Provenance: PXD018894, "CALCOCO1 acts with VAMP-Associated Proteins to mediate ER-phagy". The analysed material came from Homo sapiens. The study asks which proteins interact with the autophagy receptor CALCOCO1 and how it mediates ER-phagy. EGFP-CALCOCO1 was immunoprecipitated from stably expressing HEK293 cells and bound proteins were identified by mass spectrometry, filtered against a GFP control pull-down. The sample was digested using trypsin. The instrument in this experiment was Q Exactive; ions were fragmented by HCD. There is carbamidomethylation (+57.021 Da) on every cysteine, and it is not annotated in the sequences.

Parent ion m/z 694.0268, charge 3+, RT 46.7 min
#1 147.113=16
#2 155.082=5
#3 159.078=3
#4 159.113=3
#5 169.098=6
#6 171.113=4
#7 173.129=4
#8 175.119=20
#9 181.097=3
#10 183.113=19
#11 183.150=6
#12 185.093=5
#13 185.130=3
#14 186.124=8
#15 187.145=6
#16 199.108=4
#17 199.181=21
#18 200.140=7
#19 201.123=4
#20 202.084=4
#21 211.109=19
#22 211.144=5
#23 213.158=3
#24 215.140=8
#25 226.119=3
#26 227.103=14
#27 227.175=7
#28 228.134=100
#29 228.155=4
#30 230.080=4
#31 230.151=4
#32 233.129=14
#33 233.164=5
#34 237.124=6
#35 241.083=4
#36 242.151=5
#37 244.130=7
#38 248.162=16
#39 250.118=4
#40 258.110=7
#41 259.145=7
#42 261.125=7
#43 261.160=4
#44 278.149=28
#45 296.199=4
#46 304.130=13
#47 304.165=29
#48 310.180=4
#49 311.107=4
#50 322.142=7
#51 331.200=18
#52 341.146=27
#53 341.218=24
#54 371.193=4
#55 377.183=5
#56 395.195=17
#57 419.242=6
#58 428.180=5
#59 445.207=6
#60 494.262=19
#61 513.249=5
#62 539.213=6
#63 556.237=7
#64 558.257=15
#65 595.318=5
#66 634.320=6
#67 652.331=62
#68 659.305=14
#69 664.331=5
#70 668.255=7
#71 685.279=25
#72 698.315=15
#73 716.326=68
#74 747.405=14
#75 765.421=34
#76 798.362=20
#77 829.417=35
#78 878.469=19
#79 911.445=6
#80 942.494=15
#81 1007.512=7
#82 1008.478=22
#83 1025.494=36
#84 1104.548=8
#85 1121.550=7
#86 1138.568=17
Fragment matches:
| m/z | ion |
|---|---|
| 147.113 | y1 |
| 248.162 | y2 |
| 395.195 | y3 |
| 558.257 | y4 |
| 659.305 | y5 |
| 716.326 | y6 |
| 829.417 | y7 |
| 942.494 | y8 |
| 228.134 | b2 |
| 341.218 | b3 |
| 1025.494 | b9 |
| 1138.568 | b10 |
| 230.151 | y2-H2O |
| 331.200 | y3-CH4SO |
| 377.183 | y3-H2O |
| 494.262 | y4-CH4SO |
| 652.331 | y6-CH4SO |
| 698.315 | y6-H2O |
| 211.109 | b2-NH3 |
| 664.331 | b6-NH3 |
| 1121.550 | b10-NH3 |
| 200.140 | a2 |
| 159.078 | int GT |
| 171.113 | int LG |
| 183.150 | int LP-CO |
| 199.108 | int PE-CO |
| 199.181 | int LL-CO |
| 211.144 | int LP |
| 227.103 | int PE |
| 227.175 | int LL |
| 258.110 | int QE |
| 304.130 | int GTY-H2O |
| 311.107 | int YM(ox) |
| 322.142 | int GTY |
| 341.146 | int PEN |
| 371.193 | int QEL |
| 428.180 | int PENS |
| 556.237 | int PENSQ |
| 685.279 | int PENSQE |
Top hit: INLPENSQELLLGTYM(ox)TK [very high]
Chemical formula: C91H150N22O31S
Calculated monoisotopic mass: 2079.0558 Da
Share of listed intensity explained: 63%
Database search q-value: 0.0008
Protein match: Transcription initiation factor TFIID subunit 5 (TAF5, Q15542)
Protein positions: 759-776
Protein's organism: Homo sapiens
Observed mass: 2079.059 Da
Order taken from the database: I1-N2, P4-E9